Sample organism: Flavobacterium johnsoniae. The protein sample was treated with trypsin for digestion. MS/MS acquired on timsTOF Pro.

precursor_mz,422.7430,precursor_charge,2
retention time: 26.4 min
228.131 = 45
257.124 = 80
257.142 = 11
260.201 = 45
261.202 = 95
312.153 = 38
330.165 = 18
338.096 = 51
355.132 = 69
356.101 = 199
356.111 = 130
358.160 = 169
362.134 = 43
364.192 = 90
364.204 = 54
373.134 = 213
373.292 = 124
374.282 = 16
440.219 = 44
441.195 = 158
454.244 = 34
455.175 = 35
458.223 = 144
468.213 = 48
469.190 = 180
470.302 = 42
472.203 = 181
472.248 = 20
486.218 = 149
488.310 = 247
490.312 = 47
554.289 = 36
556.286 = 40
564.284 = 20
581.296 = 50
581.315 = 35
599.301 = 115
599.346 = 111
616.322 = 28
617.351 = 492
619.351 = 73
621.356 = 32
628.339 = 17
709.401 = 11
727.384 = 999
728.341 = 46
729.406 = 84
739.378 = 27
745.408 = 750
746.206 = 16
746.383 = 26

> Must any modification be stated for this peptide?
None.

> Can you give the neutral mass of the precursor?
With 1.00728 as the proton mass, (m/z − 1.00728) × 2 = 843.471 Da.

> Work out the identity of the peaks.
y2 +LK 260.201, y4 +DI 488.310, y5 +E 617.351, y6 +Q 745.408, b2 +VQ 228.131, b4 +ED 472.203, y4-18 470.302, y5-18 599.346, y6-18(2+) 364.204, b4-17 455.175, int EDI 358.160, int QED 373.134, int QEDI 486.218

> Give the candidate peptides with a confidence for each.
1. VQEDILK	95%

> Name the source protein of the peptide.
DNA helicase RecQ (SAMN05444388_103268, A0A1M5KZ55), residues 186 to 192 (shared; other genes: 1).

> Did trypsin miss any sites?
No missed sites.

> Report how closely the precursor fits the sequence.
From the calculated m/z, 422.7424, an error of +1.5 ppm follows.